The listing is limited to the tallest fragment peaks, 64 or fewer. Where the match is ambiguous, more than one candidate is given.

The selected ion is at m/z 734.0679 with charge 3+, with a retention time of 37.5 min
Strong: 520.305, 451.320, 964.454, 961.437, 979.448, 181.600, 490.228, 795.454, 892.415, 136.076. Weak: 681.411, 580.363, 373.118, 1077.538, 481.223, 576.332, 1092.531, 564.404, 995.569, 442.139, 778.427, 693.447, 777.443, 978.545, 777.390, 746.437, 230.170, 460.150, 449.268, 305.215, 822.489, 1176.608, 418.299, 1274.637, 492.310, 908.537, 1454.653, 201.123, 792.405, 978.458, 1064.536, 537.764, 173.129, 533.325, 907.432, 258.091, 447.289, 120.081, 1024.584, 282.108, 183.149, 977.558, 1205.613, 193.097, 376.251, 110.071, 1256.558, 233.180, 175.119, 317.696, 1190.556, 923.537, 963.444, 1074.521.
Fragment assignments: 451.32 -> y(1) +K(+304.21) | 580.36 -> y(2) +E | 681.41 -> y(3) +T | 795.45 -> y(4) +N | 908.54 -> y(5) +L | 995.57 -> y(6) +S | 449.27 -> b(2) +(+304.21)-GS | 520.31 -> b(3) +A | 777.39 -> b(5) +PC(+57.02) | 892.42 -> b(6) +D | 979.45 -> b(7) +S | 1092.53 -> b(8) +L | 1205.61 -> b(9) +L | 777.44 -> y(4)-H2O | 778.43 -> y(4)-NH3 | 977.56 -> y(6)-H2O | 978.55 -> y(6)-NH3 | 961.44 -> b(7)-H2O | 1074.52 -> b(8)-H2O | 1274.64 -> b(10)-H2O | 492.31 -> a(3) | 1064.54 -> a(8) | 173.13 -> int. SL-CO | 201.12 -> int. SL | 258.09 -> int. PC(+57.02) | 373.12 -> int. PC(+57.02)D | 460.15 -> int. PC(+57.02)DS | 305.22 -> intact tag
Top candidate: (+304.21)-GSAPC(+57.02)DSLLSLNTEK(+304.21) (prob. 99%)
Modifications: a TMTpro tag on the N-terminus, carbamidomethylation on C5 and a TMTpro tag on K15
Formula: C81[13C]14H160N20[15N]4O32S
Monoisotopic mass: 2199.1702 Da
Mass error: +5.3 ppm
Intensity explained: 58%
Bond coverage: 12 of 14
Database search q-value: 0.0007
Protein's organism: Mus musculus
Precursor neutral mass: 2199.182 Da

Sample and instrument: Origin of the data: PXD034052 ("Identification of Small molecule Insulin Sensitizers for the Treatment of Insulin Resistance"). Origin (species): Mus musculus. The sample: multiplex: pooled TMTpro-16plex channels of mixed experimental conditions. The protein sample was treated with trypsin for digestion. Which instrument and fragmentation? Orbitrap Eclipse and HCD.